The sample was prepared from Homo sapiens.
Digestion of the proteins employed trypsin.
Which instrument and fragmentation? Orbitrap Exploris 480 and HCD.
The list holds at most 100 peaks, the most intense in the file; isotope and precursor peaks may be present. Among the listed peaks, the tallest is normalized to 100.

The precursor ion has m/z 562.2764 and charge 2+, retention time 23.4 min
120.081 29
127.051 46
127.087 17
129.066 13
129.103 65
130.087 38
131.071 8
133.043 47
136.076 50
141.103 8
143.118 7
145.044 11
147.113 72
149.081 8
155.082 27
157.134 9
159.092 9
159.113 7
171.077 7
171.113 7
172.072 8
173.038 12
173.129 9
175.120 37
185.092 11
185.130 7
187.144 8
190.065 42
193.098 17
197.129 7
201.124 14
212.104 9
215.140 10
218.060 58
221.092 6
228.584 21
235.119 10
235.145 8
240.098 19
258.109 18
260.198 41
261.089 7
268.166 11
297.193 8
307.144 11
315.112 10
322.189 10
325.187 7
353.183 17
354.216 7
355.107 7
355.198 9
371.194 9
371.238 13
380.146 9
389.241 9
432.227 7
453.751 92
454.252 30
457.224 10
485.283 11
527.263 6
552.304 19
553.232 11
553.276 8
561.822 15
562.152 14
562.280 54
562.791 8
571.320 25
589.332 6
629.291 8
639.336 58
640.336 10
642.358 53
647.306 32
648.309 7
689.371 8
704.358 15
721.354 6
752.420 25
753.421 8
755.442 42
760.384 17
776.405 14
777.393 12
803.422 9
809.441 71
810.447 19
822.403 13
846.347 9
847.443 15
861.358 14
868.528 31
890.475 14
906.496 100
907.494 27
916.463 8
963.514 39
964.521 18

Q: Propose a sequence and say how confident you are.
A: C(cam)GPGLSYEIK, probability 0.99

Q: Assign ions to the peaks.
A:
  906.496 y8
  453.751 y8^2
  147.113 y1
  809.441 y7
  129.103 y1-H2O
  218.060 b2
  639.336 y5
  562.280 prec^2
  136.076 imm. Y
  133.043 a1
  190.065 a2
  260.198 y2
  963.514 y9
  130.087 y1-NH3
  647.306 internal PGLSYE
  454.252 y8^2 M+1
  907.494 y8 M+1
  155.082 internal GP
  752.420 y6
  810.447 y7 M+1
  552.304 y4
  964.521 y9 M+1
  127.087 internal GP-CO
  201.124 internal LS
  268.166 internal PGL
  315.112 b3
  640.336 y5 M+1
  380.146 internal SYE
  173.129 internal LS-CO
  389.241 y3
  212.104 internal GPG
  846.347 b8-H2O
  355.198 internal PGLS
  753.421 y6 M+1
  553.276 prec-H2O^2
  171.113 internal GL
  143.118 internal GL-CO
  648.309 internal PGLSYE M+1
  325.187 internal GPGL

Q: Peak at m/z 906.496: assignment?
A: m/z 906.496 is assigned as y8, that is, the last 8 residues (PGLSYEIK), charge 1+.

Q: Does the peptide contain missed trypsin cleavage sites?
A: Missed sites: 0.

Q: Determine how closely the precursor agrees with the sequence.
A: The calculated m/z equals 562.2762; accordingly, the error equals +0.3 ppm.

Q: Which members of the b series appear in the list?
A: b2 and b3.